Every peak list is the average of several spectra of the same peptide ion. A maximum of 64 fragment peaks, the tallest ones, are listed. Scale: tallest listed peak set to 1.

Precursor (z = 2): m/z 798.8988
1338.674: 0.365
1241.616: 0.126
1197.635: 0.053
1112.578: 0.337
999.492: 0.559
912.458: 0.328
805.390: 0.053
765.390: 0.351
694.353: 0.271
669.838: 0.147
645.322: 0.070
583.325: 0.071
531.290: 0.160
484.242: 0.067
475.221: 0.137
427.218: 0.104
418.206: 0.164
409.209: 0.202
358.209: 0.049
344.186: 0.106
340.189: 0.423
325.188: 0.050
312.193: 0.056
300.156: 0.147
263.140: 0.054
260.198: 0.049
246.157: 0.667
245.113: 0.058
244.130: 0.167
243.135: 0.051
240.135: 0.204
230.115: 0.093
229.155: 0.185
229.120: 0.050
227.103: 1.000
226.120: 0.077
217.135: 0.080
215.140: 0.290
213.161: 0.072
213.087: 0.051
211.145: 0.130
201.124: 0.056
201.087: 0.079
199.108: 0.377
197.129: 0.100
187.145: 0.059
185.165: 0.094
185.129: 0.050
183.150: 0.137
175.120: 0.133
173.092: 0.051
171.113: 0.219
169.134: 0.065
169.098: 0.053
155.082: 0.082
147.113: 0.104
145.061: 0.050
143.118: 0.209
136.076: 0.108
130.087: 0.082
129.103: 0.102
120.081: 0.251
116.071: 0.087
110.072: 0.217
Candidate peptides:
#1 TLPE(+43.99)LSFAYLGDAR: 0.99
Elemental formula: C72H109N17O24 | Explained intensity: 37%
Matched peaks:
- y(1), 175.12
- y(2), 246.16
- y(4), 418.21
- y(5), 531.29
- y(6), 694.35
- y(7), 765.39
- y(8), 912.46
- y(9), 999.49
- y(10), 1112.58
- b(2), 215.14
- b(3), 312.19
- b(2)-H2O, 197.13
- a(2), 187.15
- imm. F, 120.08
- imm. Y, 136.08

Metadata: The material is from Escherichia coli. Fragment ions were generated by HCD.